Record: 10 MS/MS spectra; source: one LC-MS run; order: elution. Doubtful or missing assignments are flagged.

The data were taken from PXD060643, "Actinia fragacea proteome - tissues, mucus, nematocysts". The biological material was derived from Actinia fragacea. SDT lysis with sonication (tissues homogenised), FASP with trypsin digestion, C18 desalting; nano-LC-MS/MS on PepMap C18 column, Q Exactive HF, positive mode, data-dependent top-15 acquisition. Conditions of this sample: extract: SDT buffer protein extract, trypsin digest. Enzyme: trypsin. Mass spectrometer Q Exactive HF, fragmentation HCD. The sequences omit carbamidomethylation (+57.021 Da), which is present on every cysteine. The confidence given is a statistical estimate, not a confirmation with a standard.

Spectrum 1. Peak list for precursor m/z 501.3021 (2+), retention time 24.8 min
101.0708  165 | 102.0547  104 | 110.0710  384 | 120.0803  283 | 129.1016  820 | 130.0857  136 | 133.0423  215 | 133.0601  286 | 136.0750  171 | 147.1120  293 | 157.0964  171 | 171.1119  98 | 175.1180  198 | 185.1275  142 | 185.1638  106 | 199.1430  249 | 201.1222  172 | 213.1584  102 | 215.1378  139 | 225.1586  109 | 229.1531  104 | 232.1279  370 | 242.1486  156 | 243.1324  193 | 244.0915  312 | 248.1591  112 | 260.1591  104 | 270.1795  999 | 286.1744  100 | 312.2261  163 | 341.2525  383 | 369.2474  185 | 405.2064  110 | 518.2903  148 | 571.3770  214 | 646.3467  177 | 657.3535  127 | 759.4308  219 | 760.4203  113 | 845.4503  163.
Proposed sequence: KIEIETLR (confidence 60%); or KLIEELTR (confidence 10%)
Assigned peaks for the leading candidate:
175.1180  y1+
518.2903  y4+
760.4203  y6+
225.1586  b2-NH3+
102.0547  imm(E)

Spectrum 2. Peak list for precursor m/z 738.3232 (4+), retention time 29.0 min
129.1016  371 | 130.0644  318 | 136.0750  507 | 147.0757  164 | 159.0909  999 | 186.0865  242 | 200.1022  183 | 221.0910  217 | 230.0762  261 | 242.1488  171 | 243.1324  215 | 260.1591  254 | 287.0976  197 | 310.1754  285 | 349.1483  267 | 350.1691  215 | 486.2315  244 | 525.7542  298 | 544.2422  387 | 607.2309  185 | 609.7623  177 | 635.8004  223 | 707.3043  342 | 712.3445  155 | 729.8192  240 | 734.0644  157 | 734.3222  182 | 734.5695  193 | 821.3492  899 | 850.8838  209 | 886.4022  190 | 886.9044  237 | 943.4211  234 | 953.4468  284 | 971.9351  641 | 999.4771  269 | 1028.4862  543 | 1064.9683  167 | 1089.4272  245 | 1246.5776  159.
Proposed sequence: REGGGSYNWGNATDTHEEEALDQEKR via the M+1 peak (confidence 80%); or REGGGSYN(deam)WGNATDTHEEEALDQEKR (confidence 5%)
Assigned peaks for the leading candidate:
1246.5776  y10+
850.8838  y14++
886.4022  y15++
943.4211  y16++
971.9351  y17++
1064.9683  y18++
544.2422  b6+
707.3043  b7+
821.3492  b8+
486.2315  y8-NH3++
734.3222  y12-NH3++
186.0865  internal NA
136.0750  imm(Y)
159.0909  imm(W)
886.9044  y15++ 13C

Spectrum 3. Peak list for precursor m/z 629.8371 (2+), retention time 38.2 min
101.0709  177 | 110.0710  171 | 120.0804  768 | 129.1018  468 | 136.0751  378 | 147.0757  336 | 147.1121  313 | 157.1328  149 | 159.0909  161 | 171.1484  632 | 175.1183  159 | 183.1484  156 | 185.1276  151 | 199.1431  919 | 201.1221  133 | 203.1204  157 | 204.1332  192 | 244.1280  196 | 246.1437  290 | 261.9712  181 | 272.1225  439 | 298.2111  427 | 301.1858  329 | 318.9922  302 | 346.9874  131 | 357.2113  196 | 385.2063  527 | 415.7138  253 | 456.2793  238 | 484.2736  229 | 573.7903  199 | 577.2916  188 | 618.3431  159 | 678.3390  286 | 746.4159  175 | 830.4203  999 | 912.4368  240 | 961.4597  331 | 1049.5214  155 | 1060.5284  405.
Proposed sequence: VVVMPDEGVSVK (confidence 90%)
Assigned peaks:
147.1121  y1+
618.3431  y6+
830.4203  y8+
415.7138  y8++
961.4597  y9+
1060.5284  y10+
199.1431  b2+
298.2111  b3+
129.1018  y1-H2O+
171.1484  a2+
244.1280  internal GVS

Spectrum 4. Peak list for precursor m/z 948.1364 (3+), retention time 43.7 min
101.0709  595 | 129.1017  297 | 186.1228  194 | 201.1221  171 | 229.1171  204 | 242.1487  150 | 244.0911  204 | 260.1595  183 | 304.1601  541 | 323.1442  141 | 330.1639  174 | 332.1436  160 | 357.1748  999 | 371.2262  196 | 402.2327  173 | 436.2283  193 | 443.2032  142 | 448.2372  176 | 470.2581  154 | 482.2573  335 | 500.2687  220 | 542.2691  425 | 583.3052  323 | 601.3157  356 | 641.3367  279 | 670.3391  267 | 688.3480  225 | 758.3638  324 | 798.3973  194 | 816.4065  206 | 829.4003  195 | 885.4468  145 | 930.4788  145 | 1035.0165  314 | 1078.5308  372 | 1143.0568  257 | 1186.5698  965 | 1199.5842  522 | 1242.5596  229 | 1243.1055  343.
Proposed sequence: LDQISESGLEIAQ(deam)EKPESKPEIDER via the M+1 peak (confidence 90%)
Assigned peaks:
304.1601  y2+
758.3638  y6+
1199.5842  y10+
885.4468  y15++
1035.0165  y18++
1078.5308  y19++
1143.0568  y20++
1186.5698  y21++
1243.1055  y22++
229.1171  b2+
357.1748  b3+
470.2581  b4+
201.1221  a2+
242.1487  internal QI
244.0911  internal DQ
330.1639  internal ISE
101.0709  imm(Q)

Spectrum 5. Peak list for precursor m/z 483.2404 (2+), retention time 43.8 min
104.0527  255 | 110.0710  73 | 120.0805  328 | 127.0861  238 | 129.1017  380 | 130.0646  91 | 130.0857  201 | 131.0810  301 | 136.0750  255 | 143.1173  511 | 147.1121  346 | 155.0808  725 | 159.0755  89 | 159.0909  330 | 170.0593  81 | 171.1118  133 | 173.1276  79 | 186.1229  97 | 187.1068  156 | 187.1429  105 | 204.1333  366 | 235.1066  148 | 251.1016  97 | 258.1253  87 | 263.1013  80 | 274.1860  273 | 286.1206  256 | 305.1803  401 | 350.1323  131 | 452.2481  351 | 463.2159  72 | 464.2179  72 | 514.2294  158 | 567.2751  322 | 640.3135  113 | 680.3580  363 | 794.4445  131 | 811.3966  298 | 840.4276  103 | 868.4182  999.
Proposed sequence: PGMIDFTGK (confidence 99%)
Assigned peaks:
147.1121  y1+
204.1333  y2+
305.1803  y3+
452.2481  y4+
567.2751  y5+
680.3580  y6+
811.3966  y7+
868.4182  y8+
155.0808  b2+
286.1206  b3+
514.2294  b5+
129.1017  y1-H2O+
130.0857  y1-NH3+
186.1229  y2-H2O+
187.1068  y2-NH3+
127.0861  a2+
258.1253  a3+
131.0810  internal TG-CO
159.0755  internal TG
235.1066  internal DF-CO
263.1013  internal DF
104.0527  imm(M)
120.0805  imm(F)

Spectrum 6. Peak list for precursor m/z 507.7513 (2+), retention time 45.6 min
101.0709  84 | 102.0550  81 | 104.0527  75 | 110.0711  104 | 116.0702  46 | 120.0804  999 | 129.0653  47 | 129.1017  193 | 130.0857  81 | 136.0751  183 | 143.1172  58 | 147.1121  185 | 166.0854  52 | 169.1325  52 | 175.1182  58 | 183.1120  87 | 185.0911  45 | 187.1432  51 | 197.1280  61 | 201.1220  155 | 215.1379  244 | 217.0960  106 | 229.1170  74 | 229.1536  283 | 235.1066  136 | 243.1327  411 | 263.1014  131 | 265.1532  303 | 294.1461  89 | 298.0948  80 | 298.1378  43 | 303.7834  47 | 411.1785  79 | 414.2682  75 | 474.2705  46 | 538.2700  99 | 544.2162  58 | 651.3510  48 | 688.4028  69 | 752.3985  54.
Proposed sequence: FDTIMIM(ox)K (confidence 95%); or FDTIM(ox)IMK (confidence 5%)
Assigned peaks for the leading candidate:
147.1121  y1+
294.1461  y2+
538.2700  y4+
651.3510  y5+
752.3985  y6+
263.1014  b2+
129.1017  y1-H2O+
130.0857  y1-NH3+
474.2705  y4-CH4SO+
688.4028  y6-CH4SO+
235.1066  a2+
104.0527  imm(M)
120.0804  imm(F)

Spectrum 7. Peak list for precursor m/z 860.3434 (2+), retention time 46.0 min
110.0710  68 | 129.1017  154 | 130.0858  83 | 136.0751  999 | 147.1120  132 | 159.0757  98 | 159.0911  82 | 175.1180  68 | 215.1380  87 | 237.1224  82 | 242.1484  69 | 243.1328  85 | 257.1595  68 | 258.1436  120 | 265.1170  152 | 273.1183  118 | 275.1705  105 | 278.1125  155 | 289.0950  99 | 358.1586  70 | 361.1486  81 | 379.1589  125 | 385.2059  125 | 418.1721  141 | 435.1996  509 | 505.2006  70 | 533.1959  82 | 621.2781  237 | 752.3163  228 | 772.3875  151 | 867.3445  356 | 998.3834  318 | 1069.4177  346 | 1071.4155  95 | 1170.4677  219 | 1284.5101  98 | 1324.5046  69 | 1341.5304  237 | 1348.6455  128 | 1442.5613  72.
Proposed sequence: GGYTGNTAMDMWCQK (confidence 99%)
Assigned peaks:
147.1120  y1+
275.1705  y2+
435.1996  y3+
621.2781  y4+
752.3163  y5+
867.3445  y6+
998.3834  y7+
1069.4177  y8+
1170.4677  y9+
1284.5101  y10+
1341.5304  y11+
278.1125  b3+
379.1589  b4+
129.1017  y1-H2O+
130.0858  y1-NH3+
257.1595  y2-H2O+
258.1436  y2-NH3+
1324.5046  y11-NH3+
361.1486  b4-H2O+
418.1721  b5-H2O+
533.1959  b6-NH3+
159.0757  internal TG
237.1224  internal YT-CO
265.1170  internal YT
273.1183  internal TGN
289.0950  internal CQ
136.0751  imm(Y)
159.0911  imm(W)

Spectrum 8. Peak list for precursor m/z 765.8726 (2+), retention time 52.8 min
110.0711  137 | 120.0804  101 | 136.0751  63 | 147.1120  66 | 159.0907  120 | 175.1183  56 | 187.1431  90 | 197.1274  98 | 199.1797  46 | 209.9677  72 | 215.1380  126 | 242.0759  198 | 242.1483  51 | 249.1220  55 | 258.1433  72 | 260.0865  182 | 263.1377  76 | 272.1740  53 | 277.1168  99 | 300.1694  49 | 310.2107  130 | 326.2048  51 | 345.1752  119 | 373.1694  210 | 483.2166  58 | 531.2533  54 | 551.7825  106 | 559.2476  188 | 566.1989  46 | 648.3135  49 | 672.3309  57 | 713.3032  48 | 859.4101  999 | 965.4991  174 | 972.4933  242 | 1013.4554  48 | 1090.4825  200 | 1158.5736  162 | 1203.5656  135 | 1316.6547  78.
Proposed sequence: DSGLWIPNAAETEK (confidence 90%)
Assigned peaks:
147.1120  y1+
648.3135  y6+
859.4101  y8+
972.4933  y9+
1158.5736  y10+
260.0865  b3+
373.1694  b4+
559.2476  b5+
672.3309  b6+
258.1433  y2-H2O+
242.0759  b3-H2O+
345.1752  a4+
531.2533  a5+
272.1740  internal LW-CO
300.1694  internal LW
483.2166  internal PNAAE
159.0907  imm(W)

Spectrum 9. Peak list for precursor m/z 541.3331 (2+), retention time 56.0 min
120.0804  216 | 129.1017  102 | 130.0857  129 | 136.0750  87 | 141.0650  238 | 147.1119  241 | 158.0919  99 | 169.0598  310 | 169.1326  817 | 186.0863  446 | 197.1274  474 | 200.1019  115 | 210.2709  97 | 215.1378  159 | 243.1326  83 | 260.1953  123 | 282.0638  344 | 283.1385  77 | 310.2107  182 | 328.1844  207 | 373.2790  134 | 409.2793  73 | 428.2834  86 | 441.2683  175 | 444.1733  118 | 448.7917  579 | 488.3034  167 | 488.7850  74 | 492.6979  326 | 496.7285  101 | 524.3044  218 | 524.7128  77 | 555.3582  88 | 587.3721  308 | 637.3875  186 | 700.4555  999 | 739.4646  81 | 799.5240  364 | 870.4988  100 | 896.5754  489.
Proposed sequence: ANPVLVDLIK (confidence 99%)
Assigned peaks:
147.1119  y1+
260.1953  y2+
373.2790  y3+
488.3034  y4+
587.3721  y5+
700.4555  y6+
799.5240  y7+
896.5754  y8+
448.7917  y8++
186.0863  b2+
283.1385  b3+
129.1017  y1-H2O+
130.0857  y1-NH3+
169.0598  b2-NH3+
158.0919  a2+
169.1326  internal PV-CO
197.1274  internal PV
310.2107  internal PVL
328.1844  internal LVD
409.2793  internal PVLV
441.2683  internal LVDL
524.3044  internal PVLVD
637.3875  internal PVLVDL

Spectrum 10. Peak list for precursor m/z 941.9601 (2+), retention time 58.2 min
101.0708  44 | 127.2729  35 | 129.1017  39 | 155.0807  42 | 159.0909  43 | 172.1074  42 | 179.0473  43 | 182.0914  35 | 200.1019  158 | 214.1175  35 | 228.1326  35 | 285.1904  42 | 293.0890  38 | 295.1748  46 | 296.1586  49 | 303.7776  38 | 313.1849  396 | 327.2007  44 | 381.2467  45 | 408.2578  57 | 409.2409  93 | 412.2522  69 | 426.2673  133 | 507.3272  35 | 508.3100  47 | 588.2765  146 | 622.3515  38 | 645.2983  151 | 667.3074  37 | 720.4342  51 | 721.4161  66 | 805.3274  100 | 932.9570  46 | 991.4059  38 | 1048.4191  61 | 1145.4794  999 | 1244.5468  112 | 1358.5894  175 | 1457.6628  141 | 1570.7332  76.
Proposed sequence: QAIIVNVPGWCGPPSCK (confidence 99%)
Assigned peaks:
588.2765  y5+
645.2983  y6+
805.3274  y7+
991.4059  y8+
1048.4191  y9+
1145.4794  y10+
1244.5468  y11+
1358.5894  y12+
1457.6628  y13+
1570.7332  y14+
200.1019  b2+
313.1849  b3+
426.2673  b4+
129.1017  y1-H2O+
182.0914  b2-H2O+
295.1748  b3-H2O+
296.1586  b3-NH3+
408.2578  b4-H2O+
409.2409  b4-NH3+
507.3272  b5-H2O+
508.3100  b5-NH3+
622.3515  b6-NH3+
720.4342  b7-H2O+
721.4161  b7-NH3+
101.0708  a1+
172.1074  a2+
285.1904  a3+
932.9570  precursor-H2O++
155.0807  internal PG
214.1175  internal VN
327.2007  internal IVN
159.0909  imm(W)